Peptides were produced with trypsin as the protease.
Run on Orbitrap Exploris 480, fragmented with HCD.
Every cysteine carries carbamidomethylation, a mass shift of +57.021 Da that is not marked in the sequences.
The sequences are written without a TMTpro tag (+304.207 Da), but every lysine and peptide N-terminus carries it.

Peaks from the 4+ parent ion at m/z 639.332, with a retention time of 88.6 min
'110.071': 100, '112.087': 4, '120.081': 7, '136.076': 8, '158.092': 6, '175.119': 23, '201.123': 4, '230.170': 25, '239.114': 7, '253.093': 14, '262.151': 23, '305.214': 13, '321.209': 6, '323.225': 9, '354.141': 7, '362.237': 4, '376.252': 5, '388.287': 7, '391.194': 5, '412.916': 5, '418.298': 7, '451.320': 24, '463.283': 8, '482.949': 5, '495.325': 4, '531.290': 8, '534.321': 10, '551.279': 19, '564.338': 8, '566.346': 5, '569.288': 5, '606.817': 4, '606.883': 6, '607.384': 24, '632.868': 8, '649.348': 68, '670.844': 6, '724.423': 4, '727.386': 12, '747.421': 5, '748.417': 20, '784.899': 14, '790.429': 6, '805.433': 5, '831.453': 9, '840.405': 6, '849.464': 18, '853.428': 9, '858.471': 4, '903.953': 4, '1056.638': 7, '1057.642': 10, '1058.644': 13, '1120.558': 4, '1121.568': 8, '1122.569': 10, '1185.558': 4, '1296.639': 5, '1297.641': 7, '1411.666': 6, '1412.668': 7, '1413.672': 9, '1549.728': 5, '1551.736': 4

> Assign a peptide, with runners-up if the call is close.
1. GTADVTHDLQEMKEESR, secure

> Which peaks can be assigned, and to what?
175.119  y1
262.151  y2
391.194  y3
606.817  y7^2
670.844  y8^2
727.386  y9^2
784.899  y10^2
853.428  y11^2
569.288  y11^3
903.953  y12^2
362.237  b1
463.283  b2
534.321  b3
649.348  b4
748.417  b5
849.464  b6
551.279  b8^2
158.092  y1-17
831.453  b6-18
201.123  internal-VT
239.114  internal-TH
253.093  internal-HD
354.141  internal-THD
110.071  imm(H)
112.087  imm(R-17)
305.214  cleaved tag

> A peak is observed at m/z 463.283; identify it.
The peak at m/z 463.283 comes from b2, that is, the first 2 residues (GT), charge 1+.